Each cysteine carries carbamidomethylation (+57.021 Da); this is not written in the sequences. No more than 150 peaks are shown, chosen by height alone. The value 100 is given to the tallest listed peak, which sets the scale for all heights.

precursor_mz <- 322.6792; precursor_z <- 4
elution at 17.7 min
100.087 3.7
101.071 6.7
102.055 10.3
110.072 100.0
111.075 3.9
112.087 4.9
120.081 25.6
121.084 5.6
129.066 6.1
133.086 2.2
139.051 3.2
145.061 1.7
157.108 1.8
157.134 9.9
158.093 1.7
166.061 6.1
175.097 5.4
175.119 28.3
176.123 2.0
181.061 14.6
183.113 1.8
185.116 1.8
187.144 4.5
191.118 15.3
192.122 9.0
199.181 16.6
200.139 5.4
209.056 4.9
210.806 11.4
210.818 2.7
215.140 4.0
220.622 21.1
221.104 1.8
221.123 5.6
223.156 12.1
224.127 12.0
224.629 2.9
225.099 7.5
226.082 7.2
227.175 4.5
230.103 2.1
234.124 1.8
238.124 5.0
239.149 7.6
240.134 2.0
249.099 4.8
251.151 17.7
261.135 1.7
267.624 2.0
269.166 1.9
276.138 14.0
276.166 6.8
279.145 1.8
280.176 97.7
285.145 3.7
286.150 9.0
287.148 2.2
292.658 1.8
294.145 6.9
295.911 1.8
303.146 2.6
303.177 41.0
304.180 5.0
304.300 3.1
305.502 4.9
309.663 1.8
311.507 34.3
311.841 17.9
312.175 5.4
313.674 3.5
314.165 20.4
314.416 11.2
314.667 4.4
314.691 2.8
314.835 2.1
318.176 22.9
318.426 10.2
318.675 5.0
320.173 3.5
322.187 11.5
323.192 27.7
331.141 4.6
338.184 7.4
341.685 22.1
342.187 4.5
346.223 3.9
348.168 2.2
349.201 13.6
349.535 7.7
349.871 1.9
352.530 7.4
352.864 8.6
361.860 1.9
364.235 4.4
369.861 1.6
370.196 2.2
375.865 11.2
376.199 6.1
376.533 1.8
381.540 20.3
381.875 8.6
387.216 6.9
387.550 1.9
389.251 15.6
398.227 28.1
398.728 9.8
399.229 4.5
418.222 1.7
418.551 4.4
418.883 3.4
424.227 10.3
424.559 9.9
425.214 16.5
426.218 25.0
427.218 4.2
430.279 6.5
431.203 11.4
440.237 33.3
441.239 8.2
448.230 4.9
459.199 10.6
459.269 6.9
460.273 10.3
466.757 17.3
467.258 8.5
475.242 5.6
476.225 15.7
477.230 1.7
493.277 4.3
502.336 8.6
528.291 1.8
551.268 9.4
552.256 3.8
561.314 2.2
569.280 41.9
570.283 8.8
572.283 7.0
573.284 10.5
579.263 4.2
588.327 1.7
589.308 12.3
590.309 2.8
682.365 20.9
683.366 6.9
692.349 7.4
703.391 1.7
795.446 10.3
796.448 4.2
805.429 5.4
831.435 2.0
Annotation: 110.072 is imm(H), 569.280 is y4, 303.177 is y2, 311.507 is y7(3+), 440.237 is y3, 175.119 is y1, 398.227 is y6(2+), 318.176 is prec-H2O(4+), 341.685 is y5(2+), 220.622 is y3(2+), 682.365 is y5, 311.841 is y7(3+) isotope, 251.151 is LH internal, 466.757 is y7(2+), 199.181 is LI-CO internal, 476.225 is b4-NH3, 276.138 is y4-H2O(2+), 349.201 is y8(3+), 589.308 is b5-NH3, 223.156 is LH-CO internal, 102.055 is imm(E), 795.446 is y6, 318.426 is prec-H2O(4+) isotope, 398.728 is y6(2+) isotope, 551.268 is y4-H2O, 286.150 is y2-NH3, 570.283 is y4 isotope, 467.258 is y7(2+) isotope, 441.239 is y3 isotope, 349.535 is y8(3+) isotope, 225.099 is b2-H2O, 338.184 is b3-H2O, 226.082 is b2-NH3, 387.216 is y9(3+), 683.366 is y5 isotope, 101.071 is a1, 221.123 is y3(2+) isotope, 475.242 is b4-H2O, 312.175 is y7(3+) 2nd isotope, 238.124 is b4-H2O(2+), 318.675 is prec-H2O(4+) 2nd isotope, 304.180 is y2 isotope, 112.087 is imm(R-NH3), 342.187 is y5(2+) isotope, 227.175 is LI internal, 399.229 is y6(2+) 2nd isotope, 364.235 is LHL internal, 493.277 is HLIE internal, 796.448 is y6 isotope, 111.075 is imm(H) isotope, 552.256 is y4-NH3, 285.145 is y4(2+), 590.309 is b5-NH3 isotope, 176.123 is y1 isotope, 831.435 is b7-NH3, 387.550 is y9(3+) isotope, 349.871 is y8(3+) 2nd isotope, 157.108 is y1-H2O, 588.327 is b5-H2O, 477.230 is b4-NH3 isotope, 158.093 is y1-NH3
ID: QNLHLIEHQR
Confidence: near certain
Next best: none
Monoisotopic mass: 1286.6844 Da
Error: +2.6 ppm
Explained intensity: 53%
Backbone bonds with an ion: 9 of 9
Protein match: Zinc finger protein 354C (ZNF354C, Q86Y25)
Residues: 227-236
Protein's organism: Homo sapiens
Measured neutral mass: 1286.688 Da
Residues whose order the peaks leave open: none

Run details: The biological source of the sample is Homo sapiens. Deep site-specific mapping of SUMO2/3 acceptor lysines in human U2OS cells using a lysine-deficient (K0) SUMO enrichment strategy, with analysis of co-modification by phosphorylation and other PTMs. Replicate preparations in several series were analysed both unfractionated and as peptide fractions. Sample conditions: strain: U2OS; material: cells; method: Q Exactive HF; fraction: F3. Enzymatic digestion was performed using trypsin. The spectra were recorded with HCD fragmentation.